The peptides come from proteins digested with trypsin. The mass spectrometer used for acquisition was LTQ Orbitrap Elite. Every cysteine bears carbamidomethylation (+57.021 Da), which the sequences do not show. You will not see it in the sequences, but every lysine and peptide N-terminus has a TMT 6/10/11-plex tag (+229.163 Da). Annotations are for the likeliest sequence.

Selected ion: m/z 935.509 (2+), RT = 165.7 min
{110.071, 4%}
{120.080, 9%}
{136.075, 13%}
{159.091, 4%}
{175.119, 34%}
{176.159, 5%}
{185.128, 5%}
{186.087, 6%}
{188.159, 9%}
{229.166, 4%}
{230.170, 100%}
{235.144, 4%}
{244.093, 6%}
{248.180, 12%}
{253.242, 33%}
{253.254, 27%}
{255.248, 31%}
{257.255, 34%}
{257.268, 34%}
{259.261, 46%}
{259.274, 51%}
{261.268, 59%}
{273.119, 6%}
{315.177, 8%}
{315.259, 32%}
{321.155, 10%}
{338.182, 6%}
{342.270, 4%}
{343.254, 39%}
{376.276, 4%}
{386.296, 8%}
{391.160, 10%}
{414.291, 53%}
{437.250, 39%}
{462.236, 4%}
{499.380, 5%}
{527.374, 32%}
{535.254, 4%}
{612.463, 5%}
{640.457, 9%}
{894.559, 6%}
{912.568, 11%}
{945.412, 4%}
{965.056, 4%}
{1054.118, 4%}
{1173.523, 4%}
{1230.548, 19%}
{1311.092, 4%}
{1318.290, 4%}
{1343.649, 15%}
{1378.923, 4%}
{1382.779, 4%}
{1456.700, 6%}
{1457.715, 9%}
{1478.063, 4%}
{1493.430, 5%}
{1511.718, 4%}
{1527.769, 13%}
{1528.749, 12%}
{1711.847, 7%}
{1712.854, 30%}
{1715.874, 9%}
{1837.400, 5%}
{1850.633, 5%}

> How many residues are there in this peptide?
It has 15 residues.

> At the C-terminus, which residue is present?
It is arginine (R).

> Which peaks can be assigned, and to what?
175.119 y1, 338.182 y2, 437.250 y3, 1173.523 y10, 1230.548 y11, 1343.649 y12, 1527.769 y14, 343.254 b1, 414.291 b2, 527.374 b3, 640.457 b4, 912.568 b7, 321.155 y2-NH3, 535.254 y4-NH3, 894.559 b7-H2O, 315.259 a1, 386.296 a2, 499.380 a3, 612.463 a4, 244.093 int GAD, 273.119 int GQS, 391.160 int FGAD, 120.080 immonium F, 136.075 immonium Y, 230.170 whole tag

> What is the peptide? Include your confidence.
IAIIGQSMFGADVYR (0.99)